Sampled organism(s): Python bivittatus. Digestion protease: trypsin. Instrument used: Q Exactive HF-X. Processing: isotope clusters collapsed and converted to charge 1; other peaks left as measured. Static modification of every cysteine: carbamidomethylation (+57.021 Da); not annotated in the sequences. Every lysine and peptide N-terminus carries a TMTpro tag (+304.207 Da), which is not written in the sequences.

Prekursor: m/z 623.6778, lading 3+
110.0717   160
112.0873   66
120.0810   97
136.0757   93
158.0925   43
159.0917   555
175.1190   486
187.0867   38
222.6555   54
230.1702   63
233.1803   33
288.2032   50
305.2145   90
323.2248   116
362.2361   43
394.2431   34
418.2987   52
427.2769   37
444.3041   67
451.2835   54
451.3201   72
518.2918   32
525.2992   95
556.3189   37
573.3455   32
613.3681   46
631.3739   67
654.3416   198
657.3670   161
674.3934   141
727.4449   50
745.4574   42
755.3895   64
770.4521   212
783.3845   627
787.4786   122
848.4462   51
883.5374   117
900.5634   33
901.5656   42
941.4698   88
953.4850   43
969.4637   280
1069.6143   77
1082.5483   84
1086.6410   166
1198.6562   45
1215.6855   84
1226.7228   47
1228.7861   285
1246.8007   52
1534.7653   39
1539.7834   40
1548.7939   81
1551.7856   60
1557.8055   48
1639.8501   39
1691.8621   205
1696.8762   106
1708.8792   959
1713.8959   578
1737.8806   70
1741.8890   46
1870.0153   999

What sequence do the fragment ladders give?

Precursor at m/z 623.6778 and 3+, hence neutral mass 1868.012 Da.

y series, read from the C-terminus, starting from water plus a proton (19.018):
y1 175.1190: +156.1012 = R
y3 444.3041: +269.1851 = possibly L/I + R
y4 573.3455: +129.0414 = E
y5 674.3934: +101.0479 = T
y6 787.4786: +113.0852 = L/I
y7 900.5634: +113.0848 = L/I
y8 1086.6410: +186.0776 = W
y9 1215.6855: +129.0445 = E
Beyond the last y ion, up to the whole peptide (MH+): 653.33 = possibly W + Y, after taking off the terminal +304.21

Stepping through the b ions from the N-terminus, beginning from a proton (1.007):
b1 362.2361: +361.2288 = G with the terminal +304.21
b2 525.2992: +163.0631 = Y
b3 654.3416: +129.0424 = E
b4 783.3845: +129.0429 = E
b5 969.4637: +186.0792 = W
b6 1082.5483: +113.0846 = L/I

These steps get as far as GYEEWLLTE[gap 269.1851]R, leaving the gaps open. L = Leu or Ile.

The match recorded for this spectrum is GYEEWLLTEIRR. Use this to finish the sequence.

The gap of 269.1851 is IR, calculated 269.185.
Peptide mass: 1868.012 Da (calculated).

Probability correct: 99%
Peak identities: 175.1190: y1 +R, 444.3041: y3 +IR, 222.6555: y3++, 573.3455: y4 +E, 674.3934: y5 +T, 787.4786: y6 +L, 394.2431: y6++, 900.5634: y7 +L, 1086.6410: y8 +W, 1215.6855: y9 +E, 362.2361: b1 +G, 525.2992: b2 +Y, 654.3416: b3 +E, 783.3845: b4 +E, 969.4637: b5 +W, 1082.5483: b6 +L, 158.0925: y1-NH3, 427.2769: y3-NH3, 556.3189: y4-NH3, 657.3670: y5-NH3, 770.4521: y6-NH3, 883.5374: y7-NH3, 1069.6143: y8-NH3, 1198.6562: y9-NH3, 755.3895: a4, 941.4698: a5, 112.0873: immonium R-NH3, 136.0757: immonium Y, 159.0917: immonium W, 305.2145: whole tag